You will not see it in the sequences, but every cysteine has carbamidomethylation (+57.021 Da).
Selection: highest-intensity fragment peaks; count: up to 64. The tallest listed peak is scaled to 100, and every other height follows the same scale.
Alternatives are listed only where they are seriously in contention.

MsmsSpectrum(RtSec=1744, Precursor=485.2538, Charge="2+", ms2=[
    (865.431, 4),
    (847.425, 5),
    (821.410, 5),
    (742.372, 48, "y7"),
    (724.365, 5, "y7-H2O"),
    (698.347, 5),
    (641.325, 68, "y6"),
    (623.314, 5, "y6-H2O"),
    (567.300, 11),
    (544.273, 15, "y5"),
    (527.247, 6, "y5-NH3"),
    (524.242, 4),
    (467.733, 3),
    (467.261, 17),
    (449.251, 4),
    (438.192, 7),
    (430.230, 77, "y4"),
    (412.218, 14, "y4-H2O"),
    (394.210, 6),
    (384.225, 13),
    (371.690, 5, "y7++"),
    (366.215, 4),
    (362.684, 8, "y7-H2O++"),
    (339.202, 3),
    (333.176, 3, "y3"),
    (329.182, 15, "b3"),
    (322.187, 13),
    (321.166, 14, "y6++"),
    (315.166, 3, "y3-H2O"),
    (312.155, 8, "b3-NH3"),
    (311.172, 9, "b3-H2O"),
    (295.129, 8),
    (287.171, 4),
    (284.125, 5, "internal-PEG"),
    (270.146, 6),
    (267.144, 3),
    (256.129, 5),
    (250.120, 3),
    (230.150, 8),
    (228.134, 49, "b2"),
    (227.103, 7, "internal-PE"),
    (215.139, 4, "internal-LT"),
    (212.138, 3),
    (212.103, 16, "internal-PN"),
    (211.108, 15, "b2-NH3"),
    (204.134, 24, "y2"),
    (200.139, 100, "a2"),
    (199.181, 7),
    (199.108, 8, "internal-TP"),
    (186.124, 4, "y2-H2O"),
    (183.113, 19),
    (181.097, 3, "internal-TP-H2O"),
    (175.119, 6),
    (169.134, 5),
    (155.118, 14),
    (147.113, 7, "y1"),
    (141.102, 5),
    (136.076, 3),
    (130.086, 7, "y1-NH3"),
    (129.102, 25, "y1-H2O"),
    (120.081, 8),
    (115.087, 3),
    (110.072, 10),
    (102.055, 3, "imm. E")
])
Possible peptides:
#1 NLTPNPEGK (0.99)
Chemical formula: C41H68N12O15
Calculated mass: 968.4927 Da
Error: +0.3 ppm
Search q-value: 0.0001
From protein: Zinc finger and SCAN domain-containing protein 10 (Zscan10, Q3URR7)
Protein positions: 461-469
Protein's organism: Mus musculus
Order not fixed by the main ion series: N1-L2

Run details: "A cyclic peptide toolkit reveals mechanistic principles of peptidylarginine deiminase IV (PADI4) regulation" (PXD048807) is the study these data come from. In terms of species, the sample is from Mus musculus. Recorded for this sample: strain: E14 mouse embryonic stem cells; material: cell lysate; genotype: stable expression of human PADI4; extract: cyclic peptide pull-down. enzyme=trypsin. Acquisition: HCD on Q Exactive.